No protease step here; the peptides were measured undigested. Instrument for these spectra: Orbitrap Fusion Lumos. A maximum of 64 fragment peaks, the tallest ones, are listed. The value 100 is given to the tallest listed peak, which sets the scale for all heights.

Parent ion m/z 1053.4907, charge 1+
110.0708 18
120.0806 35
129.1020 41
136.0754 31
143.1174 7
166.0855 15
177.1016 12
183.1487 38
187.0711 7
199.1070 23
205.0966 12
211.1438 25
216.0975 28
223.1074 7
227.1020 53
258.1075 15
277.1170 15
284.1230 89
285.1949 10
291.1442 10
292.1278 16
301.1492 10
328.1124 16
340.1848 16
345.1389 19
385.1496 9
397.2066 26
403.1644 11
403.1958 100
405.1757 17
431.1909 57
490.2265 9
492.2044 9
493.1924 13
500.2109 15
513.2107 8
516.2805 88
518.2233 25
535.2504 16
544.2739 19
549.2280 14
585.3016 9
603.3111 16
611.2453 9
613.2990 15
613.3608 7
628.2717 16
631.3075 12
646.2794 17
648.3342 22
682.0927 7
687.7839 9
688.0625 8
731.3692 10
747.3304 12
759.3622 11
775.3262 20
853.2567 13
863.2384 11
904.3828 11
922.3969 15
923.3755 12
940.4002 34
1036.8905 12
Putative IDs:
#1 LPEGFSQEF [secure, 99%]
Modifications: none
Chemical formula: C49H68N10O16
Monoisotopic mass: 1052.4815 Da
Order not fixed by the main ion series: none
Assigned peaks:
| m/z | ion |
|---|---|
| 166.0855 | y1 +F |
| 940.4002 | y8 |
| 211.1438 | b2 +LP |
| 340.1848 | b3 +E |
| 397.2066 | b4 +G |
| 544.2739 | b5 +F |
| 631.3075 | b6 +S |
| 759.3622 | b7 +Q |
| 277.1170 | y2-18 |
| 405.1757 | y3-18 |
| 492.2044 | y4-18 |
| 493.1924 | y4-17 |
| 922.3969 | y8-18 |
| 923.3755 | y8-17 |
| 613.2990 | b6-18 |
| 183.1487 | a2 |
| 516.2805 | a5 |
| 603.3111 | a6 |
| 731.3692 | a7 |
| 284.1230 | PEG internal |
| 292.1278 | GFS internal |
| 345.1389 | SQE internal |
| 431.1909 | PEGF internal |
| 518.2233 | PEGFS internal |
| 646.2794 | PEGFSQ internal |
| 120.0806 | immonium F |